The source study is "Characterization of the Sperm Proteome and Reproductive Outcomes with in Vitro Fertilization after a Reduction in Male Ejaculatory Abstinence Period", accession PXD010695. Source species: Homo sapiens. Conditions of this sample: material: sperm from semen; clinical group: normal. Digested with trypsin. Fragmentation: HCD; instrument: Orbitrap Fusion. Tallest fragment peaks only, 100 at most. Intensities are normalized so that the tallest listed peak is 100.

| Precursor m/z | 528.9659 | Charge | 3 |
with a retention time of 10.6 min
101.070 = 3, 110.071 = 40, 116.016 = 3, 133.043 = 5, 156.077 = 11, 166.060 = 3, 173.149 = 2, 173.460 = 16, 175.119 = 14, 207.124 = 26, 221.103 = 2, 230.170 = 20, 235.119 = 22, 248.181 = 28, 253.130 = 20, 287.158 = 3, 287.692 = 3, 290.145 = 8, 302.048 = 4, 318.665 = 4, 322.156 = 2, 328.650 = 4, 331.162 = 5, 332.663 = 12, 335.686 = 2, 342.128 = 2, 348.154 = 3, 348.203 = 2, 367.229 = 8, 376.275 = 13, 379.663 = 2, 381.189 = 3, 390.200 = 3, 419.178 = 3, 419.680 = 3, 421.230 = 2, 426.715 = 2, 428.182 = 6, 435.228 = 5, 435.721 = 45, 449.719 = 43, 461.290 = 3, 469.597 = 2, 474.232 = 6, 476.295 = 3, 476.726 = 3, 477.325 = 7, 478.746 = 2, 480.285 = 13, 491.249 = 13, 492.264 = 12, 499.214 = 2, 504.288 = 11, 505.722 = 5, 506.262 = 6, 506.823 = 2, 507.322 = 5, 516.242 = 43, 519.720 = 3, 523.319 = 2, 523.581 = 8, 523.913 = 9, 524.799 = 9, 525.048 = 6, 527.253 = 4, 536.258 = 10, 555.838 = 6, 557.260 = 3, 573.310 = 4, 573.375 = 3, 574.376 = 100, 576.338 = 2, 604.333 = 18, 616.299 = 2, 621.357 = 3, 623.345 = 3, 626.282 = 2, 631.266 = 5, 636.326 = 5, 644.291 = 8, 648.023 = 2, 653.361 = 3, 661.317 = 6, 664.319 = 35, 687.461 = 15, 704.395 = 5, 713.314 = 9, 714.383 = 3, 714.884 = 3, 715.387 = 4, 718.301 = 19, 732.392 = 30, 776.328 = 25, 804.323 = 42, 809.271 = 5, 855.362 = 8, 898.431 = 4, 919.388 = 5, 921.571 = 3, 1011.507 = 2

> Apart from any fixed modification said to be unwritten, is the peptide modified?
Yes, list a TMT 6/10/11-plex tag on the N-terminus, carbamidomethylation on C3 and a TMT 6/10/11-plex tag on K9.

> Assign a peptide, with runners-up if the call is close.
(+229.16)-HHC(+57.02)PHLPTK(+229.16) (near certain, 99%)

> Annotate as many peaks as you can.
376.275	y1
477.325	y2
574.376	y3
287.692	y3 2+
687.461	y4
921.571	y6
461.290	y6 2+
367.229	b1
504.288	b2
664.319	b3
332.663	b3 2+
381.189	b4 2+
898.431	b5
449.719	b5 2+
1011.507	b6
506.262	b6 2+
476.295	a2
636.326	a3
348.203	internal PHL
110.071	imm H
133.043	imm C(cam)
230.170	cleaved tag

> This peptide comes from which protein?
Stabilizer of axonemal microtubules 1 (SAXO1, Q8IYX7), residues 15 to 23.

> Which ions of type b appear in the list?
b1, b2, b3, b4, b5 and b6.

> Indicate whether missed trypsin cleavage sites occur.
There are none.